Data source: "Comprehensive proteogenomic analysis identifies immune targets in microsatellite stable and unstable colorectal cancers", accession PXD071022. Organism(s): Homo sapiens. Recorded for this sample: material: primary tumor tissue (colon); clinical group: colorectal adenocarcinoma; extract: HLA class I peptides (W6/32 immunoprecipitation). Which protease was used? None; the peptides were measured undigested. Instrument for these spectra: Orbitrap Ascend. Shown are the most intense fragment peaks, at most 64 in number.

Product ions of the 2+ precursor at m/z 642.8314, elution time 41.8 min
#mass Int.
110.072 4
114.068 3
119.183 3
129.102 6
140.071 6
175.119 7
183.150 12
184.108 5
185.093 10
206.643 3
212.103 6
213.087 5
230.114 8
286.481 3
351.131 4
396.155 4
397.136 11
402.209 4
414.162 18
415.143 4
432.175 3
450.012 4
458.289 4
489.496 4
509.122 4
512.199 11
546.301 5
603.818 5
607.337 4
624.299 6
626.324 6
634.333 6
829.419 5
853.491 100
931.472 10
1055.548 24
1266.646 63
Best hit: QTSDPLPGSVQR
Confidence: 90%
Formula: C53H89N17O20 | Precursor mass error: +1.0 ppm | Matched intensity: 52% | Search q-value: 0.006 | Source protein: Pleckstrin homology domain-containing family G member 1 (PLEKHG1, Q9ULL1) | Precursor neutral mass: 1283.648 Da | Residues the ladder does not order: Q1-T2, S3-D4, P5-P7, G8-Q11
What each peak is:
y8 853.491
y10 1055.548
b4-H2O 414.162
b5-NH3 512.199
b2 230.114
y1 175.119
b6-H2O 624.299
b2-H2O 212.103
y6-NH3 626.324
y5 546.301
b2-NH3 213.087
b4-NH3 415.143
b4 432.175